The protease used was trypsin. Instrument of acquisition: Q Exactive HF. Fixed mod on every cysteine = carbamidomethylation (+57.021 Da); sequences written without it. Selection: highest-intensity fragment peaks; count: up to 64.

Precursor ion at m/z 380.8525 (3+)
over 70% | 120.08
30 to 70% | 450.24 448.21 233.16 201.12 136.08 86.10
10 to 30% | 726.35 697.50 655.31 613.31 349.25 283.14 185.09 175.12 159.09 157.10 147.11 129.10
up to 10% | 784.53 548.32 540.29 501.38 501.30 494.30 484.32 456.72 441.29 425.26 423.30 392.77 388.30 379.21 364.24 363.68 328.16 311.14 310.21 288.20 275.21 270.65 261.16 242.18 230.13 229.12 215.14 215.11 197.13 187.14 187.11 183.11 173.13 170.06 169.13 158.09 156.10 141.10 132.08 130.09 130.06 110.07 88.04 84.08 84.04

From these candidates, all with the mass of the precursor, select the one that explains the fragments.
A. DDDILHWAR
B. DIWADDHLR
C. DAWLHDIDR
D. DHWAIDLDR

Result: B, DIWADDHLR.

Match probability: 0.99
Ion assignments: {"imm. L/I": 86.10, "a1": 88.04, "imm. H": 110.07, "y1-NH3": 158.09, "imm. W": 159.09, "y1": 175.12, "a2": 201.12, "b2": 229.12, "y4++": 270.65, "y2": 288.20, "y5++": 328.16, "y6++": 363.68, "y3": 425.26, "y7-NH3++": 448.21, "y7++": 456.72, "y4": 540.29, "y5": 655.31, "y6": 726.35}